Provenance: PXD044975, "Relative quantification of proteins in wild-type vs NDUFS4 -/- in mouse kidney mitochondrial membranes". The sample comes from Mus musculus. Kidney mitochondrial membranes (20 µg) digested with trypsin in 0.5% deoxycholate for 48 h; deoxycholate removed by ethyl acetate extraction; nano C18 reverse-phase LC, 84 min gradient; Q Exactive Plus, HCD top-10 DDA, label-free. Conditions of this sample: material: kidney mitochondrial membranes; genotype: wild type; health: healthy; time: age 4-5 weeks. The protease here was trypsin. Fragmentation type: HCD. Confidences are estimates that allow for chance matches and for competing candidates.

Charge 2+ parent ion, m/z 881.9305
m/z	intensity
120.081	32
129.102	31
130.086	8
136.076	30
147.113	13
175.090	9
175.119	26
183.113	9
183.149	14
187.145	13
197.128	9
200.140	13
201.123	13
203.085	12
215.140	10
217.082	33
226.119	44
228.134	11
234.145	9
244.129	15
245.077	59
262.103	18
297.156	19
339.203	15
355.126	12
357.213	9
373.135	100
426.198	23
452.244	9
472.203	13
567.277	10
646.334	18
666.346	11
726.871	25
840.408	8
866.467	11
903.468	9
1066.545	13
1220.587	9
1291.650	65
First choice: DEQVPQAESIVDAFSK (high, 99%)
Formula: C76H119N19O29; Monoisotopic mass: 1761.8421 Da; Explained intensity: 71%; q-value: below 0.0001; From protein: Alpha-aminoadipic semialdehyde synthase, mitochondrial (Aass, Q99K67); Peptide ends: one end was not made by the enzyme
Ion assignments: 120.08 immonium F, 129.10 y1-H2O, 130.09 y1-NH3, 147.11 y1, 183.11 internal SI-H2O, 197.13 internal VP, 200.14 internal QV-CO, 201.12 internal SI, 217.08 a2, 226.12 internal PQ, 228.13 internal QV, 234.15 y2, 245.08 b2, 297.16 internal PQA, 355.13 b3-H2O, 373.14 b3, 426.20 internal PQAE, 472.20 b4, 567.28 y5, 646.33 y12++, 666.35 y6, 866.47 y8, 1066.55 y10, 1291.65 y12